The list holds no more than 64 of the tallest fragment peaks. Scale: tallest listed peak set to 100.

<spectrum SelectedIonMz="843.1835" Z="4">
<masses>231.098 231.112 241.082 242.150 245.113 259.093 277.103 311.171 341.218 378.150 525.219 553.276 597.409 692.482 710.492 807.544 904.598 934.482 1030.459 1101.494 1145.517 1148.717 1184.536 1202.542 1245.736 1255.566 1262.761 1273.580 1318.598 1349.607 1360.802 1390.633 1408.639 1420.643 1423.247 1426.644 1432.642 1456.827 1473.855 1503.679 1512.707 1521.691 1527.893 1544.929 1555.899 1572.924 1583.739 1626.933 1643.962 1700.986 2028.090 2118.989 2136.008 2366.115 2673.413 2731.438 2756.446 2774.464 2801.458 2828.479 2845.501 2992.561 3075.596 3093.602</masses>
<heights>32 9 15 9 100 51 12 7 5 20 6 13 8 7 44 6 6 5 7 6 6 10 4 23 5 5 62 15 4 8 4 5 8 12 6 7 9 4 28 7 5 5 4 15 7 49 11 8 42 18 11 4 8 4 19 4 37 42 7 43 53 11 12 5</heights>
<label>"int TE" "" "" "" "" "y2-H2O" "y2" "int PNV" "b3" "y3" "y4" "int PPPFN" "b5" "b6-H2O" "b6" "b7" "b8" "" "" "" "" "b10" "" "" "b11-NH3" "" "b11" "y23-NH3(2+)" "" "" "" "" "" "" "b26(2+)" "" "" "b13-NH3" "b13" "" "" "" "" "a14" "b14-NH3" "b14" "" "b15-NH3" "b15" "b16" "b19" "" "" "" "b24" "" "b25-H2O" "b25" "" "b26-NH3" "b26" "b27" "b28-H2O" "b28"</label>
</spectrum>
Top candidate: LVQKKIPPPFNPNVAGPDDIRNFDTAFTEE (confidence 99%)
Modifications: none; Mass error: +0.2 ppm; Matched intensity: 70%; Bonds covered: 17 of 29; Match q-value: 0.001; Species: Homo sapiens; Neutral mass: 3368.705 Da

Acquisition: The sample analysed here came from Homo sapiens. Cleavage enzyme: Glu-C. Data were collected on Q Exactive. Fragments with a clear isotope pattern were recalculated as singly charged ions.